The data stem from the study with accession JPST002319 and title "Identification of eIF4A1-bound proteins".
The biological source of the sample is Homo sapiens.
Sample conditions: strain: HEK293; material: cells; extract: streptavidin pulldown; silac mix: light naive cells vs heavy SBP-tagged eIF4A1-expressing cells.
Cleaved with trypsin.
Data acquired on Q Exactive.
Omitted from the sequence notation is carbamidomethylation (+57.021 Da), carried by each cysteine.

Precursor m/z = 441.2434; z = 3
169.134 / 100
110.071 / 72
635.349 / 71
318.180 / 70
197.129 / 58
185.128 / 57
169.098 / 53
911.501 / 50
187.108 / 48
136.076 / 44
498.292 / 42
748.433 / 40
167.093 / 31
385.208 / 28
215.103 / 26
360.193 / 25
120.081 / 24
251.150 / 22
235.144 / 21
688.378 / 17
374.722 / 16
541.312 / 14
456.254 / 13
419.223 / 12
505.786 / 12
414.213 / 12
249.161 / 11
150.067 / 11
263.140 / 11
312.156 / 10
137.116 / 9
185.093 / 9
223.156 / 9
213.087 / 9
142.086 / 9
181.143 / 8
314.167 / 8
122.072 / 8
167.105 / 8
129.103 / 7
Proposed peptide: VDPVYIHLAER[Label:13C(6)15N(4)], confident, 99%
Modified residues: a heavy SILAC label on R11
Theoretical neutral mass: 1320.7066 Da
Intensity explained: 80%
Bond coverage: 9 of 10
Protein match: Acetyl-CoA carboxylase 1 (ACACA, Q13085)
What each peak is: y1 +R[Label:13C(6)15N(4)] = 185.128, y2 +E = 314.167, y3 +A = 385.208, y4 +L = 498.292, y5 +H = 635.349, y5 2+ = 318.180, y6 +I = 748.433, y6 2+ = 374.722, y7 +Y = 911.501, y7 2+ = 456.254, y8 2+ +V = 505.786, b2 +VD = 215.103, b3 +P = 312.156, a2 = 187.108, internal PV-CO = 169.134, internal DP-CO = 185.093, internal PV = 197.129, internal DP = 213.087, internal IH-CO = 223.156, internal VY-CO = 235.144, internal IH = 251.150, internal VY = 263.140, internal PVY = 360.193, internal YIH = 414.213, immonium H = 110.071, immonium Y = 136.076